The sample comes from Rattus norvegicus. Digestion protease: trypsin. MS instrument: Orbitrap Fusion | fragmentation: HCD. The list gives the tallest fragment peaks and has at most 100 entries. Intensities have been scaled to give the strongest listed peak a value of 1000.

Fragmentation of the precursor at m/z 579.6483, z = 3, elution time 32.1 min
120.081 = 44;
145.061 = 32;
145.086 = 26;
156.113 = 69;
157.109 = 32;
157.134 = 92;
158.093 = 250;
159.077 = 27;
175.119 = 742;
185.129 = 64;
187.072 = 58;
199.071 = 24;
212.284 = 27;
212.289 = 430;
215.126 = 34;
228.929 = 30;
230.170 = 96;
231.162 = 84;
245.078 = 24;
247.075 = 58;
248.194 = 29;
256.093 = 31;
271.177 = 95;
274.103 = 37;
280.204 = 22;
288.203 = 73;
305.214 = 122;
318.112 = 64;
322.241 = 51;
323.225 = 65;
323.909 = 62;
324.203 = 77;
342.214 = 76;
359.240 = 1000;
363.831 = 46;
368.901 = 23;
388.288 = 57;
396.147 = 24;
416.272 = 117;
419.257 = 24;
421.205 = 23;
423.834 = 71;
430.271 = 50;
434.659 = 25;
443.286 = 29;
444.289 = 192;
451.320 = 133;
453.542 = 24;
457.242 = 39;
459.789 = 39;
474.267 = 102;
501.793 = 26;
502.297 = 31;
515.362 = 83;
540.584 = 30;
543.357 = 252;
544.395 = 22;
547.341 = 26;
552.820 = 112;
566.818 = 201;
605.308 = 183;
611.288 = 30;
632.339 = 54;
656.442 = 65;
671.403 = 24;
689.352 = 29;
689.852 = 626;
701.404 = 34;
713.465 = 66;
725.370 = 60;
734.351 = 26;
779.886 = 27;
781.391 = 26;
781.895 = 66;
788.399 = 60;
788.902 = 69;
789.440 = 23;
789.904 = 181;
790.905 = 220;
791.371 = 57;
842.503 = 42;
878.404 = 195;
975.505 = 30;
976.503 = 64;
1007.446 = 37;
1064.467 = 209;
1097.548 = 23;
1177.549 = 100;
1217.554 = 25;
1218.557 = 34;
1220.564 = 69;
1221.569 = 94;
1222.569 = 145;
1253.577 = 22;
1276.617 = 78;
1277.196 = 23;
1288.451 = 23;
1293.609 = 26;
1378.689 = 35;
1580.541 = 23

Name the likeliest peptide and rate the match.
[TMTpro]-RVLGESGEMDALR 99%

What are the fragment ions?
int(SG) = 145.061, y1-H2O = 157.109, int(AL-CO) = 157.134, y1-NH3 = 158.093, int(GE-CO) = 159.077, y1 = 175.119, int(AL) = 185.129, int(GE) = 187.072, b1^2 = 231.162, int(MD) = 247.075, int(GES-H2O) = 256.093, y2-NH3 = 271.177, int(GES) = 274.103, y2 = 288.203, whole tag = 305.214, int(GEM) = 318.112, y3-NH3 = 342.214, y3 = 359.240, b5^2 = 430.271, y4-NH3 = 457.242, y4 = 474.267, b7^2 = 502.297, b2-NH3 = 543.357, b8^2 = 566.818, y5 = 605.308, b9^2 = 632.339, b3-NH3 = 656.442, b10^2 = 689.852, b4-NH3 = 713.465, b11^2 = 725.370, y6 = 734.351, y7 = 791.371, b5-NH3 = 842.503, y8 = 878.404, y9 = 1007.446, y10 = 1064.467, y11 = 1177.549, y12 = 1276.617, b10 = 1378.689

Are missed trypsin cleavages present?
Missed cleavages: 1; C-terminal to R1.

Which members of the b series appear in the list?
b1, b5, b7, b8, b9, b10 and b11.

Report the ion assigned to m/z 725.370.
What appears at m/z 725.370 is b11^2, namely the first 11 residues (RVLGESGEMDA), charge 2+.